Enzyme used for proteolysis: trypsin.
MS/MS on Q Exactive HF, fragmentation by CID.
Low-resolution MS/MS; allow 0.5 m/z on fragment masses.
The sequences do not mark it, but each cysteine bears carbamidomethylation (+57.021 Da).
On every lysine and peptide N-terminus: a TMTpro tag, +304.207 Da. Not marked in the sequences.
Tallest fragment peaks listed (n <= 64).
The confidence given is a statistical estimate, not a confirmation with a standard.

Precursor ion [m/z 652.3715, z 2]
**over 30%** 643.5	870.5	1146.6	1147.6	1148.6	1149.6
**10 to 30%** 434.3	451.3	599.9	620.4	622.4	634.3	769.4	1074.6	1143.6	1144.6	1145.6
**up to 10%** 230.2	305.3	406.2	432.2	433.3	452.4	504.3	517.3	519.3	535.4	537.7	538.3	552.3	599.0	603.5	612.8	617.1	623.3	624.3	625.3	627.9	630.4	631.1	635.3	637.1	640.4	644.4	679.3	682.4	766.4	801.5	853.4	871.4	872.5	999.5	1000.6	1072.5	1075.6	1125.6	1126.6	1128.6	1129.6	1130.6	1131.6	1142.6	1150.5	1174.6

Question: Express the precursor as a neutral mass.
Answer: 1302.728 Da, where the mass equals 2 times (m/z − 1.00728).

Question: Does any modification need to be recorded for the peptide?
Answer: Nope.

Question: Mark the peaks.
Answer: y1 at 451.3; y2 at 538.3; y3 at 625.3; y4 at 682.4; y5 at 769.4; y6 at 870.5; b1 at 434.3; b2 at 535.4; b3 at 622.4; b4 at 679.3; b5 at 766.4; b6 at 853.4; y1-H2O at 433.3; b2-H2O at 517.3; a1 at 406.2; p-H2O++ at 643.5; y1 isotope at 452.4; b3 isotope at 623.3; y6 isotope at 871.4

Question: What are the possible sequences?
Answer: ETSGSSK
Chance of being right: 0.99